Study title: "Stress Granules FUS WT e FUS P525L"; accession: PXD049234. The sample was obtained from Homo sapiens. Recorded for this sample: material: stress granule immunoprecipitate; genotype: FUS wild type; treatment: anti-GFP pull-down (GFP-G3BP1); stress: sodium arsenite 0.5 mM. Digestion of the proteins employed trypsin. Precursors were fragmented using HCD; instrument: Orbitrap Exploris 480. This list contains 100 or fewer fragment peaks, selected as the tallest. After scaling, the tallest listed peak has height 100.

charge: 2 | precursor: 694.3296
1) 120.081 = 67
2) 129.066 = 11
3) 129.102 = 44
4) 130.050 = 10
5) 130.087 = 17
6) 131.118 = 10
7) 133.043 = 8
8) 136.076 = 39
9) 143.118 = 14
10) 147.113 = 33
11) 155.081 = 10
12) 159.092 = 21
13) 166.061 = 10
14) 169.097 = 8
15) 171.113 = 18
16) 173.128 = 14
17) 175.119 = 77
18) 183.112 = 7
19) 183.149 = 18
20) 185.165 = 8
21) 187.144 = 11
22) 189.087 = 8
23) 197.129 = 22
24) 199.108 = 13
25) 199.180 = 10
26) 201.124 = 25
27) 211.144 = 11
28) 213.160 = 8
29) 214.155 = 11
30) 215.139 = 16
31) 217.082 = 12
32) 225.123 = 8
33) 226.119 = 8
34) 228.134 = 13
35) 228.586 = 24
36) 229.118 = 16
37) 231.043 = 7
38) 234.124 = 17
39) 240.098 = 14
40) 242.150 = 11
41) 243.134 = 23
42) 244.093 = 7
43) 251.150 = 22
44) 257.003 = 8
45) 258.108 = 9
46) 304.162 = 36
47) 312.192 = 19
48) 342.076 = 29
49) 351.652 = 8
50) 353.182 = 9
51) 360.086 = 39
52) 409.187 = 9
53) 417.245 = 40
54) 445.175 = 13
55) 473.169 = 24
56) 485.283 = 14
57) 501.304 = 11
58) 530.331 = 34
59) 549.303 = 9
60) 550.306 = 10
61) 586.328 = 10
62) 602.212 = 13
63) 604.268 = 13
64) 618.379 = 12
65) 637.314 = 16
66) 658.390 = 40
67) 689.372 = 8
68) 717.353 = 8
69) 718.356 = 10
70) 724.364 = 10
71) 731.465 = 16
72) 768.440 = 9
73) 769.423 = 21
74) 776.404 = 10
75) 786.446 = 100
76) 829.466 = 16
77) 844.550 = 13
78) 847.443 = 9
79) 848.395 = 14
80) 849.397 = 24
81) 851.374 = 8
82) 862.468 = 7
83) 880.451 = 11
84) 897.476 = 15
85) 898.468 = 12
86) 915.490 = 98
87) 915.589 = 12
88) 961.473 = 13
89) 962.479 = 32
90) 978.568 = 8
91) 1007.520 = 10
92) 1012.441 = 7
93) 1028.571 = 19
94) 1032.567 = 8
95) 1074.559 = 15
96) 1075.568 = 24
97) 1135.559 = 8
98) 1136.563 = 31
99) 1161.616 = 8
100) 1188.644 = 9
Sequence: C(+39.99)SELEQQLLER
Assignment confidence: 75%
Peak labels: 175.119 (y1); 304.162 (y2); 417.245 (y3); 530.331 (y4); 658.390 (y5); 786.446 (y6); 915.490 (y7); 1028.571 (y8); 231.043 (b2); 360.086 (b3); 473.169 (b4); 602.212 (b5); 768.440 (y6-H2O); 769.423 (y6-NH3); 897.476 (y7-H2O); 898.468 (y7-NH3); 342.076 (b3-H2O); 445.175 (a4)